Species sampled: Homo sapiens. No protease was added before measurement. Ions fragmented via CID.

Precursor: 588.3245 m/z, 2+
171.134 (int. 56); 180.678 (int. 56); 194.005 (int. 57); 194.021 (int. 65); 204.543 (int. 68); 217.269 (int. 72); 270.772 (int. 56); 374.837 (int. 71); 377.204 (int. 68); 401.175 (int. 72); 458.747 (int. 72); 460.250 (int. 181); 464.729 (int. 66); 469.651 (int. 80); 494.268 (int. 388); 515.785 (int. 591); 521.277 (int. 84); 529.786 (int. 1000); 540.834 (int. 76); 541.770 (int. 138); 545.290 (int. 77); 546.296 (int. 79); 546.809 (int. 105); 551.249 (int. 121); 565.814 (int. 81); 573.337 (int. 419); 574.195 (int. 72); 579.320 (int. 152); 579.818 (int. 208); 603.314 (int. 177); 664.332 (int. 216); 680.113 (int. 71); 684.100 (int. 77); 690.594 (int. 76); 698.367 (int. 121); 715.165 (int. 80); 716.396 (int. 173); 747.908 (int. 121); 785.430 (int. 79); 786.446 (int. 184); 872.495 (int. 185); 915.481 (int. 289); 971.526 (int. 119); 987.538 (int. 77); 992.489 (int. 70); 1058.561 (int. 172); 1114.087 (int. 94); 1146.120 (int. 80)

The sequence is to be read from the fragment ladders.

Precursor (2+) at m/z 588.3245: neutral mass 1174.634 Da.

The y ladder begins at 19.018 (water plus a proton) and is read from the C-terminus:
y? 460.250: +441.232 = a stretch that the mass alone does not identify
y? 573.337: +113.087 = L/I
y? 786.446: +213.109 = a gap consistent with G + R, or N + V
y? 915.481: +129.035 = E
From the end of the y ladder to the whole peptide (MH+): 260.16 = a gap consistent with F + L/I

For the b series, read from the N-terminus and start from a proton (1.007):
b? 603.314: +602.307 = a stretch that the mass alone does not identify
b? 716.396: +113.082 = L/I
b? 872.495: +156.099 = R
b? 987.538: +115.043 = D
b? 1058.561: +71.023 = A
From the last b ion up to MH+ less water: 99.07 = V

So far the sequence reads [260.16]E[213.109]LRDAV, with masses in place of the unread parts. L = Leu or Ile.

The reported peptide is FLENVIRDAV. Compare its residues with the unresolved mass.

FL accounts for the 260.16 gap (calc. 260.152).
NV accounts for the 213.109 gap (calc. 213.111).
Total: 1174.635 Da calculated, 1174.634 Da from the precursor.

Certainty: 0.99
Peak annotations: y4 = 460.250, b8^2+ = 494.268, b9-NH3^2+ = 521.277, b9^2+ = 529.786, y5 = 573.337, parent-H2O^2+ = 579.320, parent-NH3^2+ = 579.818, b5 = 603.314, b6 = 716.396, y7 = 786.446, b7 = 872.495, y8 = 915.481, b8 = 987.538, b9 = 1058.561